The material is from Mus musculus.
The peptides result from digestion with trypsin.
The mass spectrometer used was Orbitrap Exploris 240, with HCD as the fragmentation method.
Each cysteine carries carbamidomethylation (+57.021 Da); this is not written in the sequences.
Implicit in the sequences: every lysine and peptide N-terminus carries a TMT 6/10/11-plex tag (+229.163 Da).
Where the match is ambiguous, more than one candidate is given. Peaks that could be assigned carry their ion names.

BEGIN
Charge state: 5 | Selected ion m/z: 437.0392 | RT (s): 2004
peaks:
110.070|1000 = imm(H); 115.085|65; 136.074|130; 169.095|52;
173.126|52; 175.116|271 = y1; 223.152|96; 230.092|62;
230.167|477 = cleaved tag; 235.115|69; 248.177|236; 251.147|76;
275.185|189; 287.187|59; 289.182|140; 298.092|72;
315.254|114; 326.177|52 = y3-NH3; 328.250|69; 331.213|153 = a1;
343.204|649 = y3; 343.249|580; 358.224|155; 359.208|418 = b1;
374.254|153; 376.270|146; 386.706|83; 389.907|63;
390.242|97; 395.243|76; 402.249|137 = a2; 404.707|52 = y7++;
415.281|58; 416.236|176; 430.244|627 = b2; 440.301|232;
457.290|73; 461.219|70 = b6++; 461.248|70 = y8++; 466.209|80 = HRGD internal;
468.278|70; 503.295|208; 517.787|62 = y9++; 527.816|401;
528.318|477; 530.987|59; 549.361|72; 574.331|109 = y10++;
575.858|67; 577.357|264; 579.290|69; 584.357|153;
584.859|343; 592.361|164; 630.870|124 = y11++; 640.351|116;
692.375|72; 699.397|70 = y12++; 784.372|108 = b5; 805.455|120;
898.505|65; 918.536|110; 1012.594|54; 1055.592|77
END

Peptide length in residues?
The peptide is 17 residues long.

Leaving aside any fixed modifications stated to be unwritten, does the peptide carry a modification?
No.

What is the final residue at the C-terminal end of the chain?
Arginine [R].

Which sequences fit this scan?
{"EAPPCHLLIIHRGDPAR": "99%"}

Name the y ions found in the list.
y1, y3, y7, y8, y9, y10, y11 and y12.

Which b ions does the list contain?
b1, b2, b5 and b6.

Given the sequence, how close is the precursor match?
m/z (calc) = 437.0441; error = -11.1 ppm.